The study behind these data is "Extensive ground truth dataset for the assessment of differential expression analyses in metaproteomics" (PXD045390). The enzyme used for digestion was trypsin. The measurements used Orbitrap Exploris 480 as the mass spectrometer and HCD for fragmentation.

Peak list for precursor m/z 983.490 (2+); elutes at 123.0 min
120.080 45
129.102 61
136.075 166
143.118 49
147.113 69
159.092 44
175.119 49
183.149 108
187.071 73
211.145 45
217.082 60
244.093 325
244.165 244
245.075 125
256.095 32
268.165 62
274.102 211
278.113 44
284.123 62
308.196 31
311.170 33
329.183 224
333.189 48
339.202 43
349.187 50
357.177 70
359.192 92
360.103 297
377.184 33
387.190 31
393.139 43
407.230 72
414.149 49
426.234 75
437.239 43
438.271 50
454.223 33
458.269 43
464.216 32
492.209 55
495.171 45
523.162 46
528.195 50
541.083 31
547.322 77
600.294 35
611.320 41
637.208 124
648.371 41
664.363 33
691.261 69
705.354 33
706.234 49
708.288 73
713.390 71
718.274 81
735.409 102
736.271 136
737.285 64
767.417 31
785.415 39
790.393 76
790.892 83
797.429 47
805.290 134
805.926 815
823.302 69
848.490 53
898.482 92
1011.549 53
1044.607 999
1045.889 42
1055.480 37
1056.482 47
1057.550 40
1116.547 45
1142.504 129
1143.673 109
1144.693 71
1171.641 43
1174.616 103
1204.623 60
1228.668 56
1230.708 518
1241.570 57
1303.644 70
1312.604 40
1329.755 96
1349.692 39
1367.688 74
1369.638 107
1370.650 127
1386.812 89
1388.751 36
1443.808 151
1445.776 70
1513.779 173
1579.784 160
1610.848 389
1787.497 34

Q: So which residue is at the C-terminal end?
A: Lysine, symbol K.

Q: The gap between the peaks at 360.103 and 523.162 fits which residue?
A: It works out to 163.059, which fits tyrosine (Y) (residue mass 163.063).

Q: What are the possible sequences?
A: DEDYGGVSVPVISTWTLK - 0.99

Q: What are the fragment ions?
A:
mz,ion
147.113,y1
547.322,y4
648.371,y5
735.409,y6
848.490,y7
1044.607,y9
1143.673,y10
1230.708,y11
1329.755,y12
1386.812,y13
1443.808,y14
245.075,b2
360.103,b3
523.162,b4
637.208,b6
736.271,b7
823.302,b8
129.102,y1-18
718.274,b7-18
805.290,b8-18
217.082,a2
495.171,a4
278.113,internal YGG
377.184,internal YGGV
393.139,internal DYGG
136.075,imm(Y)
159.092,imm(W)
Probable second peptide in the scan: GEGLPPLEYITSVGFYPK (2+, m/z 984.01): b2 187.071, b3 244.093, y2 244.165, b4 357.177, y3 407.230, y5 611.320, b7 664.363, y9 1011.549, y10 1174.616, y14 1610.848